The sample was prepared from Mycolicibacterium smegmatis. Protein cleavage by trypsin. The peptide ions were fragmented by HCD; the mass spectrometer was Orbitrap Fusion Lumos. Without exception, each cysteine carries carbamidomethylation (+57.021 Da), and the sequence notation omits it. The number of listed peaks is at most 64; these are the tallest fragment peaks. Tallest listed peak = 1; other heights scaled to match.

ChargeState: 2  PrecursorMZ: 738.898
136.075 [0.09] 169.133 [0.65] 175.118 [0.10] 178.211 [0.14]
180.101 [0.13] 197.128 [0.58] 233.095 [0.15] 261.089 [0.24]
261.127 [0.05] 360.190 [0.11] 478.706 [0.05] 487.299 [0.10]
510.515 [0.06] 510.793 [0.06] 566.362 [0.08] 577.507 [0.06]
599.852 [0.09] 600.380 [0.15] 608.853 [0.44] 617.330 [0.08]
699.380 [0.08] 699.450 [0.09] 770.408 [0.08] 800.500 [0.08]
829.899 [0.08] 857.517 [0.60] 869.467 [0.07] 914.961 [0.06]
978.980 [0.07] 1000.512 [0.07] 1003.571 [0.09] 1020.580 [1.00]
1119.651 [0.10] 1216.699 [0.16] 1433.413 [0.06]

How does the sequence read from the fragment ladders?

Precursor m/z = 738.898, charge = 2+, neutral mass = 1475.781 Da.

y series, read from the C-terminus, beginning at water plus a proton (19.018):
y1 175.118: +156.100 = R
y? 487.299: +312.181 = an unread stretch
y? 600.380: +113.081 = L/I
y? 699.450: +99.070 = V
y? 800.500: +101.050 = T
y? 857.517: +57.017 = G
y? 1020.580: +163.063 = Y
y? 1119.651: +99.071 = V
y? 1216.699: +97.048 = P
Delta (MH+ - last y): 260.09 = a gap that fits E + M (order open)

The steps fix [gap 260.09]PVYGTVL[gap 312.181]R, where a mass stands for residues that they leave open. L = Leu or Ile.

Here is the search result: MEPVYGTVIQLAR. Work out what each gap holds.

- ME: calculated 260.083, observed 260.09
- QLA: calculated 312.180, observed 312.181
Total: 1475.781 Da calculated, 1475.781 Da from the precursor.

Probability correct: 99%
Annotated peaks:
y(9)	1020.580
internal PV-CO	169.133
y(8)	857.517
internal PV	197.128
y(11)(2+)	608.853
b(2)	261.089
y(11)	1216.699
a(2)	233.095
y(5)	600.380
internal PVY	360.190
y(1)	175.118
y(4)	487.299
y(10)	1119.651
y(6)	699.450
immonium Y	136.075
y(11)-H2O(2+)	599.852
internal PVYGTV	617.330
y(7)	800.500
y(9)(2+)	510.793